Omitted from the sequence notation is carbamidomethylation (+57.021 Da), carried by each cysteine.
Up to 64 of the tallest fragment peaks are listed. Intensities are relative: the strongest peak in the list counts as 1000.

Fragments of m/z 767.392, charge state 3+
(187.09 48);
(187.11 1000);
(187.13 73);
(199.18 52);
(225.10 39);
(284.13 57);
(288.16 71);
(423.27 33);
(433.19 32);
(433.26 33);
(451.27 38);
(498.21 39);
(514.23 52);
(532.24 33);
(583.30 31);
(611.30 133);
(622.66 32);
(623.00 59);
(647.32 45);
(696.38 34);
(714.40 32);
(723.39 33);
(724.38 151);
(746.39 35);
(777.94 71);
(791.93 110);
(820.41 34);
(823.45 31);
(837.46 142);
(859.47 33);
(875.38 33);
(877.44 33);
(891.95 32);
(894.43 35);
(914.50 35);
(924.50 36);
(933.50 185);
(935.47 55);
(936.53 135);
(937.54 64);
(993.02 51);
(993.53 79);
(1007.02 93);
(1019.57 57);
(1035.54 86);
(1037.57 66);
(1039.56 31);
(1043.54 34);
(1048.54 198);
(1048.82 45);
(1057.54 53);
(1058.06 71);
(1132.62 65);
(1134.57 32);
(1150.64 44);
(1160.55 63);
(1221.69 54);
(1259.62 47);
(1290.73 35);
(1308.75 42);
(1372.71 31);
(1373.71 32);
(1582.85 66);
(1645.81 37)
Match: LLSHCLLVTLASHHPADFTPA
Est. probability: 0.90
Competing matches: none
Formula: C104H162N28O29S | Monoisotopic mass: 2299.1783 Da | Cleavages seen: 13 of 20 | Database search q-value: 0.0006 | Precursor neutral mass: 2299.154 Da | Order taken from the database: L1-H4, L10-A11, P15-D17, P20-A21
Fragment ions: 187.11 -> y2; 288.16 -> y3; 451.27 -> b4; 611.30 -> b5; 724.38 -> b6; 837.46 -> b7; 936.53 -> b8; 1037.57 -> b9; 1221.69 -> b11; 1308.75 -> b12; 723.39 -> b13++; 1582.85 -> b14; 791.93 -> b14++; 933.50 -> b17++; 1007.02 -> b18++; 1057.54 -> b19++; 532.24 -> y5-H2O; 433.26 -> b4-H2O; 1019.57 -> b9-H2O; 1290.73 -> b12-H2O; 714.40 -> b13-H2O++; 924.50 -> b17-H2O++; 1048.54 -> b19-H2O++; 199.18 -> a2; 423.27 -> a4; 583.30 -> a5; 696.38 -> a6; 225.10 -> SH internal; 284.13 -> PAD internal; 433.19 -> ASHH internal; 498.21 -> LSHC internal

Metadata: The specimen is from Mus musculus. Digested with trypsin. Instrument: Orbitrap Fusion Lumos; fragmentation: HCD.